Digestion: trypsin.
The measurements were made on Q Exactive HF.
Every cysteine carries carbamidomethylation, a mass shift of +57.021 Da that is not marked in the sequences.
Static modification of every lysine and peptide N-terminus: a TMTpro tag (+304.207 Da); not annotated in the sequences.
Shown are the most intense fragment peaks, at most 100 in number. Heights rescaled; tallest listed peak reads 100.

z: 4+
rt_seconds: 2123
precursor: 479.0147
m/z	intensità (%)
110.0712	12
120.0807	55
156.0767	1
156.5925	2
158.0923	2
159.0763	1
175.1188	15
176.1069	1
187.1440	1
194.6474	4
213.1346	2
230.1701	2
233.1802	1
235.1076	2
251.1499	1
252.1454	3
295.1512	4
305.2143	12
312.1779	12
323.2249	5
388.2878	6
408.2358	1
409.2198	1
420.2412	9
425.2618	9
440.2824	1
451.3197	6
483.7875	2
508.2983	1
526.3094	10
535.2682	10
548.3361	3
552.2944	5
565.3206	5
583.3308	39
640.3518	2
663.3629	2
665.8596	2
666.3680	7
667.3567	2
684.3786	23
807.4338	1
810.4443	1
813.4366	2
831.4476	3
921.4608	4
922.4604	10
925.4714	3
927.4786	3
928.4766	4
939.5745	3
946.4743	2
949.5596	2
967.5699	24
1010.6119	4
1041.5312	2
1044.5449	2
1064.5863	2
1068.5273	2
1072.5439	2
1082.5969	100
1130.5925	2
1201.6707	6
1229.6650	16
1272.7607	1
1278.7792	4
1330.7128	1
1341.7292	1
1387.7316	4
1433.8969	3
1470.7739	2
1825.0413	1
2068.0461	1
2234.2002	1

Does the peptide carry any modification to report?
No modification to report.

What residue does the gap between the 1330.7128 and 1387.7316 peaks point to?
It works out to 57.0188, which fits glycine (G) (residue mass 57.0215).

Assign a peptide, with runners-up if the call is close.
DDKDFTGTIHR
Confidence: firm, 99%

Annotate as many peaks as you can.
110.07: immonium H; 120.08: immonium F; 156.59: y2^2+; 158.09: y1-17; 159.08: int TG; 175.12: y1; 176.11: y4^3+; 213.13: y3^2+; 251.15: int IH; 295.15: y2-17; 305.21: intact tag; 312.18: y2; 408.24: y3-17; 409.22: int GTIH; 420.24: b1; 425.26: y3; 508.30: y4-18; 526.31: y4; 535.27: b2; 548.34: int DK; 565.32: y5-18; 583.33: y5; 663.36: int DKD; 665.86: b6^2+; 666.37: y6-18; 667.36: y6-17; 684.38: y6; 813.44: y7-18; 831.45: y7; 939.57: a3; 946.47: y8; 949.56: b3-18; 967.57: b3; 1064.59: b4-18; 1082.60: b4; 1201.67: a5; 1229.67: b5; 1330.71: b6; 1387.73: b7; 1470.77: b8-18

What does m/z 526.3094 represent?
For m/z 526.3094, the assignment is y4: the last 4 residues (TIHR), charge 1+.

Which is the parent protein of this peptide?
Potassium voltage-gated channel subfamily A member 1 (Kcna1, P10499), residues 194 to 204.

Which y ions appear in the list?
y1, y2, y3, y4, y5, y6, y7 and y8.